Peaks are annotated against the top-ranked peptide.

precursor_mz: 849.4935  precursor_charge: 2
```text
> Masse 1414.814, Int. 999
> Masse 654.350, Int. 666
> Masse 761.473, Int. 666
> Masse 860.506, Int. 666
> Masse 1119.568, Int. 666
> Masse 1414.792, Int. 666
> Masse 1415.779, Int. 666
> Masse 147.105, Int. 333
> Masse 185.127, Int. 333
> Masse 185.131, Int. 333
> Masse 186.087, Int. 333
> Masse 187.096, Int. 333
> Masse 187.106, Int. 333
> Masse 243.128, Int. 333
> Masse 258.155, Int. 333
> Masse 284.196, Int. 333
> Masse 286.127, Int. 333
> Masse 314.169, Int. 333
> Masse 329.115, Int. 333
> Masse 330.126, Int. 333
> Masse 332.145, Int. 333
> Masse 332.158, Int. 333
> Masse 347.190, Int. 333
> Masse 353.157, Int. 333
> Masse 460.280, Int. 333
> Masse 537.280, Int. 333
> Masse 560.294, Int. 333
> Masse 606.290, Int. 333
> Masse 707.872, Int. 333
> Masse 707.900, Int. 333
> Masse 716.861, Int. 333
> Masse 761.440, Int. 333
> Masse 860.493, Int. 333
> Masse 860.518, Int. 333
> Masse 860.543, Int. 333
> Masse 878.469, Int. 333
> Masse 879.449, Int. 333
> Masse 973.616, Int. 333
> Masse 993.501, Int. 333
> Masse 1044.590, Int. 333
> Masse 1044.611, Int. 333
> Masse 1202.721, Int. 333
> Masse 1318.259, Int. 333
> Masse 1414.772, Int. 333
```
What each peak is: y3 at 347.19 | y4 at 460.28 | y7 at 761.44 | y8 at 860.51 | y10 at 1044.61 | y12 at 1202.72 | y14 at 1414.77 | y14^2 at 707.90 | b2 at 185.13 | b3 at 284.20 | b7 at 654.35 | internal-LAE at 314.17
First choice: LAVPDGTALVSTLLAEK (prob. 0.99)
Precursor error: +6.7 ppm
Intensity explained: 27%
Bond coverage: 8 of 16
Organism: Chlamydomonas reinhardtii
Observed mass: 1696.972 Da
Residues the ladder does not order: L1-A2, P4-D5, G6-T7, A8-L9, S11-L13, A15-K17

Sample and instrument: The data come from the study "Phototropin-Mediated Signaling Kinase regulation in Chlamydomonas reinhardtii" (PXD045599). The biological material was derived from Chlamydomonas reinhardtii. Proteins were cut into peptides with trypsin. The mass spectrometer was TripleTOF 5600.